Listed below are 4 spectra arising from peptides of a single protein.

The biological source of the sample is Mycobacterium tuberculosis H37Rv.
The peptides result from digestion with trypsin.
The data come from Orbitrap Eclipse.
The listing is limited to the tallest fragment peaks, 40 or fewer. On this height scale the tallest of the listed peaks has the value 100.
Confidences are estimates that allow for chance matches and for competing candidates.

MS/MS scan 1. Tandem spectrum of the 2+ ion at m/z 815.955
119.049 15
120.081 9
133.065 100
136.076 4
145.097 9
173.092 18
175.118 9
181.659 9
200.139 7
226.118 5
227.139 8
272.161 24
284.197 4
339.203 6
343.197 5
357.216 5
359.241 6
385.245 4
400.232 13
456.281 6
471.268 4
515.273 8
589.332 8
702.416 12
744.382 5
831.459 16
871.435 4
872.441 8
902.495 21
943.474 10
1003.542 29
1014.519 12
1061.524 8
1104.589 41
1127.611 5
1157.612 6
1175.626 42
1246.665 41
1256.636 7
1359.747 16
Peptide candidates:
#1 TAVLAATTAELTEALR [high, 99%]
Assignments: 1175.626 is y11 | 1246.665 is y12 | 1104.589 is y10 | 1003.542 is y9 | 272.161 is b3 | 902.495 is y8 | 173.092 is b2 | 831.459 is y7 | 1359.747 is y13 | 702.416 is y6 | 175.118 is y1 | 145.097 is a2 | 589.332 is y5 | 1157.612 is y11-H2O | 456.281 is b5 | 359.241 is y3 | 357.216 is int(LAAT) | 385.245 is b4 | 284.197 is int(AVL)
Probably co-isolated: NLFELAAQC[+57.0215]LAPGAR (2+, m/z 815.92): 400.232 is y4 | 471.268 is y5 | 744.382 is y7 | 872.441 is y8 | 943.474 is y9 | 1014.519 is y10 | 1256.636 is y12

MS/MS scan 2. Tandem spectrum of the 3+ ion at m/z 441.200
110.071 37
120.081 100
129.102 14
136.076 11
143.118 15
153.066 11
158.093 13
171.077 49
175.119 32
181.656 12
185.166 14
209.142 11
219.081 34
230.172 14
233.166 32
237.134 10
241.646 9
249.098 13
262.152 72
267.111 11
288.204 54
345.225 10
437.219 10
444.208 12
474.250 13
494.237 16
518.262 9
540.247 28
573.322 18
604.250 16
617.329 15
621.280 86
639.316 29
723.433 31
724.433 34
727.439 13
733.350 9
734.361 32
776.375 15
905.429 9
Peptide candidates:
#1 DMGIEHVYDSR [high, 99%]
Assignments: 262.152 is y2 | 110.071 is immonium H | 219.081 is a2 | 175.119 is y1 | 639.316 is y5 | 540.247 is y4 | 776.375 is y6 | 158.093 is y1-NH3 | 444.208 is y7-H2O++ | 136.076 is immonium Y | 437.219 is int(GIEH) | 905.429 is y7

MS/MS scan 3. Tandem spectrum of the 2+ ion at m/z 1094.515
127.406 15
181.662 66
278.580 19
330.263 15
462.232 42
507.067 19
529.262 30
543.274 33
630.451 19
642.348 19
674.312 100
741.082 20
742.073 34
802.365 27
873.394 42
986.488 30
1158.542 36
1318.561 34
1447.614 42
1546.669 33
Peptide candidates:
#1 AIGSDVVVEC[+57.0215]GDIAQPDTADR [high, 99%]
Assignments: 674.312 is y6 | 1447.614 is y13 | 873.394 is y8 | 462.232 is y4 | 1158.542 is y11 | 1318.561 is y12 | 1546.669 is y14 | 543.274 is b6 | 986.488 is y9 | 802.365 is y7 | 642.348 is b7

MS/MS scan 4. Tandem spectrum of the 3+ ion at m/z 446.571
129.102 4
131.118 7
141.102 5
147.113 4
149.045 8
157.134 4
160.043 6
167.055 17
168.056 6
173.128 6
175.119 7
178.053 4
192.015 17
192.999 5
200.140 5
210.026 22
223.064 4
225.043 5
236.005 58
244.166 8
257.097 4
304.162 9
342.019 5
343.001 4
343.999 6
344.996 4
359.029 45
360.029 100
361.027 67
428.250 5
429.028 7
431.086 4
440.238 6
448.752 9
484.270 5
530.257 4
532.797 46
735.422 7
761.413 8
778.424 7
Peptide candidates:
#1 LC[+57.0215]PAPLRPEER [high, 99%]
Assignments: 532.797 is y9++ | 448.752 is y7++ | 304.162 is y2 | 175.119 is y1 | 440.238 is y7-NH3++ | 484.270 is y8++ | 530.257 is y4

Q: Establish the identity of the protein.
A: Mycocerosic acid synthase-like polyketide synthase (pks5, O53901).